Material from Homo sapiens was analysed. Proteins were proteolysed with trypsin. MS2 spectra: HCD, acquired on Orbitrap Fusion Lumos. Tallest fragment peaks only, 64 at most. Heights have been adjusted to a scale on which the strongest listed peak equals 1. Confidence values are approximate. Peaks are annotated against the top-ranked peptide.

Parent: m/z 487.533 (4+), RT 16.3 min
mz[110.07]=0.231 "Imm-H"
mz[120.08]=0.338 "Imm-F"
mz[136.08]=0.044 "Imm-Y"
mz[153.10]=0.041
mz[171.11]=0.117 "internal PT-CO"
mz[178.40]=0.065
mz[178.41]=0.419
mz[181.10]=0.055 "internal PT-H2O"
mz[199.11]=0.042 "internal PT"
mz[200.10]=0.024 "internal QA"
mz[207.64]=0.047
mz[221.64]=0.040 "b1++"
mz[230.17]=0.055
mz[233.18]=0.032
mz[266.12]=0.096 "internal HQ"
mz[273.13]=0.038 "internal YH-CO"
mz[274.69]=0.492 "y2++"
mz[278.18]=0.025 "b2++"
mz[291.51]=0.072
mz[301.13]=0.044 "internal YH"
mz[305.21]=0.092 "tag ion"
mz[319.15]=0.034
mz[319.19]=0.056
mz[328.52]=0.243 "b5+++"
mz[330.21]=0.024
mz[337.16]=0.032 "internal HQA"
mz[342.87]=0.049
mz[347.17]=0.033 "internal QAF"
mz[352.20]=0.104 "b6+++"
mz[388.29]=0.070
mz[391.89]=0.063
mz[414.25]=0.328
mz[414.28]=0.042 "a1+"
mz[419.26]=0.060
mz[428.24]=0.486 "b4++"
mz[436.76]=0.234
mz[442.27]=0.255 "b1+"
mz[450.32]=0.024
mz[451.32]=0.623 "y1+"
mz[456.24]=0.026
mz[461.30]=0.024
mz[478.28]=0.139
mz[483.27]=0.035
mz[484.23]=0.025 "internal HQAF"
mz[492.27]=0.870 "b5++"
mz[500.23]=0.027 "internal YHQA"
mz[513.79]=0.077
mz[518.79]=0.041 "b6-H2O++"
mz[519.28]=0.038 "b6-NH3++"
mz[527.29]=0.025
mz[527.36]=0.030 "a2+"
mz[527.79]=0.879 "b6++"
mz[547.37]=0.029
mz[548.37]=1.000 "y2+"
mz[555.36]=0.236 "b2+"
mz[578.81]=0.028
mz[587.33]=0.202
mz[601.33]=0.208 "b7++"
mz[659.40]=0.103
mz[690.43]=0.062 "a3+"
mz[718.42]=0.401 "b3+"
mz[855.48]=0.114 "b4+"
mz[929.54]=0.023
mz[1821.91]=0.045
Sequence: [TMTpro]-HLYHQAFPTPK[TMTpro] (near certain, 99%)
Calculated monoisotopic mass: 1946.1023 Da
Matched intensity: 75%
Cleavages seen: 9 of 10
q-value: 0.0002
Protein: Atlastin-1 (ATL1, Q8WXF7)
Residues: 536-546
Species: Homo sapiens
Precursor neutral mass: 1946.103 Da